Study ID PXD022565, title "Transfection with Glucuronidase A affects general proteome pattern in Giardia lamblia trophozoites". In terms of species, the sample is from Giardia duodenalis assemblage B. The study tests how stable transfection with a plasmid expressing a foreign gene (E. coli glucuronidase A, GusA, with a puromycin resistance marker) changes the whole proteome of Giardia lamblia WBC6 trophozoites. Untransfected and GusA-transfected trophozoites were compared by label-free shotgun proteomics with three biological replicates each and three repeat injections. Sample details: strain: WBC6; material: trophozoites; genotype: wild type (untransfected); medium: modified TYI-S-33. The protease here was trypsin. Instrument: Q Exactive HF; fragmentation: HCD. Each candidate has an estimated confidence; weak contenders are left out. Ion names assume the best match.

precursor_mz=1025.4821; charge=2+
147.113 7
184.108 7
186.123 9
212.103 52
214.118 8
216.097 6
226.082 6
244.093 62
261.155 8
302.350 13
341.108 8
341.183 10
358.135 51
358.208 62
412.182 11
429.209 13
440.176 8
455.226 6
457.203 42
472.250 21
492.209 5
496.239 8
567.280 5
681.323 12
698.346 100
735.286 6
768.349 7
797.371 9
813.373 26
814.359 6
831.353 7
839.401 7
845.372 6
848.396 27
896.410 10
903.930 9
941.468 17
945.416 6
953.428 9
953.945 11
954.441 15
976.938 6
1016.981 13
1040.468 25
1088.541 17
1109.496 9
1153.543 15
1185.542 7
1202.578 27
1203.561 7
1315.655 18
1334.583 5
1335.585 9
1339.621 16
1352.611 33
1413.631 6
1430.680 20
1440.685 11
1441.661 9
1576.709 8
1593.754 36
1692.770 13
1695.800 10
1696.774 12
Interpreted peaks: 147.113 [y_1], 184.108 [NP-28 internal], 186.123 [NV-28 internal], 212.103 [NP internal], 214.118 [NV internal], 216.097 [a_2], 226.082 [b_2-18], 244.093 [b_2], 261.155 [y_2], 341.108 [b_3-17], 341.183 [y_3-17], 358.135 [b_3], 358.208 [y_3], 429.209 [a_4], 440.176 [b_4-17], 455.226 [y_4-17], 457.203 [b_4], 472.250 [y_4], 492.209 [NVYD internal], 681.323 [y_6-17], 698.346 [y_6], 735.286 [b_6], 813.373 [y_7], 831.353 [b_7-17], 903.930 [y_15^2], 941.468 [y_8], 1088.541 [y_9], 1109.496 [b_9], 1185.542 [y_10-17], 1202.578 [y_10], 1315.655 [y_11], 1335.585 [b_11-17], 1352.611 [b_11], 1430.680 [y_12], 1593.754 [y_13]
Top candidate: NENVYDLNFKDPENPNK
How sure: 0.99
Mods: none
Chemical formula: C89H132N24O32
Monoisotopic mass: 2048.9439 Da
Explained intensity: 71%
Backbone bonds with an ion: 14 of 16
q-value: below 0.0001
Observed mass: 2048.950 Da